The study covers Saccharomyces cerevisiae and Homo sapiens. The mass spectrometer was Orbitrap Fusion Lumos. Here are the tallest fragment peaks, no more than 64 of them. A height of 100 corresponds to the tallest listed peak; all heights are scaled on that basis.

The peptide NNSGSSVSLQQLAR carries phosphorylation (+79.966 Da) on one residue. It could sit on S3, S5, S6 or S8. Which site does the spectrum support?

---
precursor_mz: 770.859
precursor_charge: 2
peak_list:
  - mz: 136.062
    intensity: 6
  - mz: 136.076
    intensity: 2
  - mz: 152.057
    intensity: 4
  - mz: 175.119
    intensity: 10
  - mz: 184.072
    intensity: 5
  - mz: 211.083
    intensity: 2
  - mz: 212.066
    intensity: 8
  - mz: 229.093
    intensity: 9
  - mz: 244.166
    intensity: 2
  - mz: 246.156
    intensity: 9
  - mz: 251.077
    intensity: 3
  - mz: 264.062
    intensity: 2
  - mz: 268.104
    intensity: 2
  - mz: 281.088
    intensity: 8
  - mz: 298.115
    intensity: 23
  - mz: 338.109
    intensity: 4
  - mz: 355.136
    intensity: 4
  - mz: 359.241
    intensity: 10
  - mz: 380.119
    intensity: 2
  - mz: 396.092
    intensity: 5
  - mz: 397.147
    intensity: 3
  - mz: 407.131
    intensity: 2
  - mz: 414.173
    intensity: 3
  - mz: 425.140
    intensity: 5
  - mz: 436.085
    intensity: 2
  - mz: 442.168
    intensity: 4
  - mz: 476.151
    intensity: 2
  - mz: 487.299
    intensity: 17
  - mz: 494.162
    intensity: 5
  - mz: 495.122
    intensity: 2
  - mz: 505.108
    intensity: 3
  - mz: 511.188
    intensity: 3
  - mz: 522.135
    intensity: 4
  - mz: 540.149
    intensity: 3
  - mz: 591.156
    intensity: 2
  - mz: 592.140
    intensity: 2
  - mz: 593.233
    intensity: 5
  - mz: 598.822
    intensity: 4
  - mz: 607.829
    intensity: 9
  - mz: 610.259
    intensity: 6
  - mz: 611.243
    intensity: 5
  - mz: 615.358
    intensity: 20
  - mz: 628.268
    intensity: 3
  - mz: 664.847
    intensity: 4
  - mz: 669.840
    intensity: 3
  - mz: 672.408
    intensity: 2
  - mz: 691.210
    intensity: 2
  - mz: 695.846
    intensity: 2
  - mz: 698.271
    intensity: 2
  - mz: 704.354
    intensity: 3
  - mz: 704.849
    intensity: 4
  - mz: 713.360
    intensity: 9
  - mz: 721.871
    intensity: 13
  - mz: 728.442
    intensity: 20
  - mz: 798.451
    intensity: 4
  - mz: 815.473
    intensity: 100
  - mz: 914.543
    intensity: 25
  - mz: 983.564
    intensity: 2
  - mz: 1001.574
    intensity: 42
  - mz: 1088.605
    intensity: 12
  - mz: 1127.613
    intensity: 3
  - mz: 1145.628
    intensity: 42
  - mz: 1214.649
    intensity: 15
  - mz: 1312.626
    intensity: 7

With the modification on S3 there is a fit to b3 at 396.092, y10 at 1088.605 and y11 at 1145.628; with it on S5 there is not. A modification at S3 accounts for y9 at 1001.574, y10 at 1088.605 and y11 at 1145.628, whereas one at S6 does not. The assignment to S3 agrees with y7 at 815.473, y9 at 1001.574 and y11 at 1145.628, while the assignment to S8 does not. Assigned site S3: NNS(ph)GSSVSLQQLAR.

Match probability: 0.99
Fragment matches:
175.119 y1
211.083 b2-18
212.066 b2-17
229.093 b2
246.156 y2
298.115 b3-98
355.136 b4-98
359.241 y3
396.092 b3
436.085 b4-17
442.168 b5-98
487.299 y4
522.135 b5-18
540.149 b5
607.829 y12-98(2+)
615.358 y5
628.268 b7-98
664.847 y13-98(2+)
721.871 precursor-98(2+)
728.442 y6
798.451 y7-17
815.473 y7
914.543 y8
983.564 y9-18
1001.574 y9
1088.605 y10
1127.613 y11-18
1145.628 y11
1214.649 y12-98
1312.626 y12